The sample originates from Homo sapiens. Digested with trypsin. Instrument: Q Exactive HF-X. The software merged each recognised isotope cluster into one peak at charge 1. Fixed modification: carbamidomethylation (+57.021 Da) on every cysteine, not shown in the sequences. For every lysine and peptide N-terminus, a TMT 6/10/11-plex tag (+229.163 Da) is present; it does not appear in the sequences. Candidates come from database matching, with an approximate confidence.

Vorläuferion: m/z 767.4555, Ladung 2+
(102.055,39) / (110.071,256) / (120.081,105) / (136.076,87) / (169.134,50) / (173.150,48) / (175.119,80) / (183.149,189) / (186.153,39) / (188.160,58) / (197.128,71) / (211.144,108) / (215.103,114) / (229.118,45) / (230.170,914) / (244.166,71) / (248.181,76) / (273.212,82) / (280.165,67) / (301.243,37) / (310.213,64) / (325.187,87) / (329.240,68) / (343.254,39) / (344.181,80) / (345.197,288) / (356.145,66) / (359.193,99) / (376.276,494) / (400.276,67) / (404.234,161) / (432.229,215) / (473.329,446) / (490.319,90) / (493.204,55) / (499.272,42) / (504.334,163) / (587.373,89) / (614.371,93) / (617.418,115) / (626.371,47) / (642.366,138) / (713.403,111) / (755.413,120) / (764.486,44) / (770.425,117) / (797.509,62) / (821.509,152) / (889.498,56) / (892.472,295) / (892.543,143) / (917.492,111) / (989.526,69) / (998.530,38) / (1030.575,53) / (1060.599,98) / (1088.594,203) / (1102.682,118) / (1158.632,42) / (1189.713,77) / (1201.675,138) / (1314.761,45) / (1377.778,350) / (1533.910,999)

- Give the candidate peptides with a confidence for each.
  DSPIAGFLQK
Probability correct: 0.99

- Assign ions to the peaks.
  y1	376.276
y2	504.334
y3	617.418
y4	764.486
y5	821.509
y6	892.543
y8	1102.682
y9	1189.713
b1	345.197
b2	432.229
b4	642.366
b5	713.403
b6	770.425
b7	917.492
b8	1030.575
b9	1158.632
a2	404.234
a4	614.371
a7	889.498
precursor	1533.910
imm F	120.081
cleaved tag	230.170